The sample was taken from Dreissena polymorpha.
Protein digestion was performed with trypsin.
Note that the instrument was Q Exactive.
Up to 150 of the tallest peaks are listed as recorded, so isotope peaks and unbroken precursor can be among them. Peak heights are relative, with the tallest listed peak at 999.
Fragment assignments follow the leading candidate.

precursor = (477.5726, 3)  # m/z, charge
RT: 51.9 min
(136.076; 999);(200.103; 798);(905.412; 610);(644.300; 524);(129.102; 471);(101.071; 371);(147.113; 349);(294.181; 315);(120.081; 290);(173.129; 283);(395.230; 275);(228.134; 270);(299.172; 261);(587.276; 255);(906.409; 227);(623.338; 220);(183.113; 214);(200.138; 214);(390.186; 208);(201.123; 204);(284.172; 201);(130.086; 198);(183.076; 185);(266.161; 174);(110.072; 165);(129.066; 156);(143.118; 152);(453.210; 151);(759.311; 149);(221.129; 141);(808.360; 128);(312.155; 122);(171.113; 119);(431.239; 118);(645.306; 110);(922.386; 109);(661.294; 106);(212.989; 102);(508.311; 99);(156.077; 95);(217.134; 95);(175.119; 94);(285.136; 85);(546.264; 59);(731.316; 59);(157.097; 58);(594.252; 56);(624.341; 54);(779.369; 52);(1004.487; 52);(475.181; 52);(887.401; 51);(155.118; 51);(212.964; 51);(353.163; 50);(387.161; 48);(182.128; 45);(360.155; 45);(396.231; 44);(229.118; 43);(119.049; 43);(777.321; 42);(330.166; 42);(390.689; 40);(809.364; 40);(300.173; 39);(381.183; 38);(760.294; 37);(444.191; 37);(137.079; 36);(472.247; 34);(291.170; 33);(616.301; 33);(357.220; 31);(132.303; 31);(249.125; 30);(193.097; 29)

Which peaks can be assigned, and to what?
m/z 147.113: y_1 +K
m/z 284.172: y_2 +H
m/z 431.239: y_3 +F
m/z 546.264: y_4 +D
m/z 661.294: y_5 +D
m/z 808.360: y_6 +F
m/z 905.412: y_7 +P
m/z 453.210: y_7²⁺
m/z 1004.487: y_8 +V
m/z 129.066: b_2 +GA
m/z 228.134: b_3 +V
m/z 299.172: b_4 +A
m/z 129.102: y_1-H2O
m/z 130.086: y_1-NH3
m/z 266.161: y_2-H2O
m/z 887.401: y_7-H2O
m/z 101.071: a_2
m/z 200.138: a_3
m/z 360.155: PFD internal
m/z 475.181: PFDD internal
m/z 759.311: PFDDFH internal
m/z 110.072: H immonium
m/z 120.081: F immonium
m/z 300.173: b_4 iso1
m/z 809.364: y_6 iso1
m/z 906.409: y_7 iso1

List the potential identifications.
GAVAQVPFDDFHK
Confidence: almost certain
Further peaks fit a co-eluting peptide: SLRDDGYDLTFK, 3+, precursor 477.24. Ions: b_2 201.123, y_2 294.181, y_3 395.230, y_4 508.311, b_5 587.276, y_5 623.338, b_6 644.300, b_8 922.386